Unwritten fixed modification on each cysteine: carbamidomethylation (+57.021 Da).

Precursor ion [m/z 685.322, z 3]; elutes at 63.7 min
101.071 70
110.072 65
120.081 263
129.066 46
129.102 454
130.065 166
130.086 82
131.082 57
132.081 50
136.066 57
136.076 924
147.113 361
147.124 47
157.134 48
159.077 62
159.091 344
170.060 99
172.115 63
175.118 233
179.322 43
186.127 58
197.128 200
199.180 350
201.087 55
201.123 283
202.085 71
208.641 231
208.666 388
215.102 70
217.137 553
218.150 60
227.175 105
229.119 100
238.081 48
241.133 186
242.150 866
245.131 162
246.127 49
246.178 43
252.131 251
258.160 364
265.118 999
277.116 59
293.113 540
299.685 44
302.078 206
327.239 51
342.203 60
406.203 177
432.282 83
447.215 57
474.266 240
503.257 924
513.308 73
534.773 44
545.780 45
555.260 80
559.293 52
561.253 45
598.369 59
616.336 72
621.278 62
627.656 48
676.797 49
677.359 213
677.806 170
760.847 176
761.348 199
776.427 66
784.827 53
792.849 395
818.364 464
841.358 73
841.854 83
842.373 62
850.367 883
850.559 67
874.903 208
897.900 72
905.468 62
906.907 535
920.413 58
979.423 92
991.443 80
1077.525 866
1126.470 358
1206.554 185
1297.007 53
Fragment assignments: 147.113 is y1 +K; 246.178 is y2 +V; 474.266 is y4 +NN; 677.806 is y11^2+; 792.849 is y13^2+ +TE; 850.367 is y14^2+ +D; 906.907 is y15^2+ +L; 129.066 is b2 +GA; 242.150 is b3 +L; 129.102 is y1-H2O; 130.086 is y1-NH3; 818.364 is y14-CH4SO^2+; 841.358 is y14-H2O^2+; 841.854 is y14-NH3^2+; 874.903 is y15-CH4SO^2+; 897.900 is y15-H2O^2+; 101.071 is a2; 342.203 is int(LLD); 120.081 is imm. F
Assignment: GALLDTEFAM(+15.99)RDEDNNVK [very likely, 90%]
Modified residues: oxidation on M10
Calculated monoisotopic mass: 2052.9422 Da
Bonds covered: 8 of 17
Neutral mass: 2052.944 Da

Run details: This sample is of Arabidopsis thaliana origin. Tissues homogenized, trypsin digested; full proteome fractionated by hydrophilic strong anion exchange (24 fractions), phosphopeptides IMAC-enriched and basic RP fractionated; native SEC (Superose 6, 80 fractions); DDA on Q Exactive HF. Sample details: strain: Columbia-0; genotype: wild type. enzyme=trypsin. How were the spectra acquired? On Q Exactive HF, using HCD.